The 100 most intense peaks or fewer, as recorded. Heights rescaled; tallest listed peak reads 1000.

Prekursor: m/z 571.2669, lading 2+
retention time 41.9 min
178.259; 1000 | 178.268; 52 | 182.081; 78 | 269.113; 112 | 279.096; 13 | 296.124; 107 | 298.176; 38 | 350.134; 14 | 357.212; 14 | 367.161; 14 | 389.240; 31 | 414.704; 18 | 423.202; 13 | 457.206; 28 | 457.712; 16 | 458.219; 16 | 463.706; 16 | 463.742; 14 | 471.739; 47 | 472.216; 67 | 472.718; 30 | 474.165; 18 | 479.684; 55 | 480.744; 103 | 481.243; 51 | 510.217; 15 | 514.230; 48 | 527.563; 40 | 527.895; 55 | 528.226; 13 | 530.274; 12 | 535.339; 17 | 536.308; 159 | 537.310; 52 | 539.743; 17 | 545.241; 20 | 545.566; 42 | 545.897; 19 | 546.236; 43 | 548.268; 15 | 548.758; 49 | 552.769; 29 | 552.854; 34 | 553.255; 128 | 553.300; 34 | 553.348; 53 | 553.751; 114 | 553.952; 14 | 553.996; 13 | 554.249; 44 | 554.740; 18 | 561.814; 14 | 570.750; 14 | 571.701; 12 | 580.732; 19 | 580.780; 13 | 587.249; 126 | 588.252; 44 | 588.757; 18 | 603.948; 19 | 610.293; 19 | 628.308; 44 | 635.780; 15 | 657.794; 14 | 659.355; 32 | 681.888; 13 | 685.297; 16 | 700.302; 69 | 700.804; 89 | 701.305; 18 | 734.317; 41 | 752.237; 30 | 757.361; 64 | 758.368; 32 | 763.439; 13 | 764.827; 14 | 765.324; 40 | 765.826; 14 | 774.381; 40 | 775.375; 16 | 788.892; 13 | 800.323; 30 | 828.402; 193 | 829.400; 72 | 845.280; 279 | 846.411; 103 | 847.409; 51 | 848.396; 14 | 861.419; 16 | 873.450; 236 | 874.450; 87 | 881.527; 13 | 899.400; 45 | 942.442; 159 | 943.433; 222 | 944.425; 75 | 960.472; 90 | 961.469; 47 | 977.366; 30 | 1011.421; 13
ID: ELNDRFANY, 98%
PTMs: none | Monoisotopic mass: 1140.5200 Da | Error: -0.6 ppm | Bonds covered: 5 of 8 | Observed mass: 1140.519 Da | Stretches of unproven order: E1-L2, N3-R5
Peak labels:
| m/z | ion |
|---|---|
| 182.081 | y(1) +Y |
| 296.124 | y(2) +N |
| 367.161 | y(3) +A |
| 514.230 | y(4) +F |
| 899.400 | y(7) +NDR |
| 628.308 | b(5) |
| 846.411 | b(7) +FA |
| 279.096 | y(2)-NH3 |
| 350.134 | y(3)-NH3 |
| 610.293 | b(5)-H2O |
| 757.361 | b(6)-H2O |
| 828.402 | b(7)-H2O |
| 414.704 | b(7)-H2O(2+) |
| 942.442 | b(8)-H2O |
| 943.433 | b(8)-NH3 |
| 472.216 | b(8)-NH3(2+) |
| 472.718 | b(8)-NH3(2+) iso1 |
| 758.368 | b(6)-H2O iso1 |
| 829.400 | b(7)-H2O iso1 |
| 847.409 | b(7) iso1 |

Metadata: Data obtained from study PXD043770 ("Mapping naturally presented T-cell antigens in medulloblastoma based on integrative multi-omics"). Organism of origin: Homo sapiens. Experimental condition: material: brain tumor tissue; clinical group: medulloblastoma; extract: HLA class I immunoprecipitation (W6/32). Take into account that no protease digestion was applied to these peptides. How were the spectra acquired? On Orbitrap Fusion Lumos, using CID.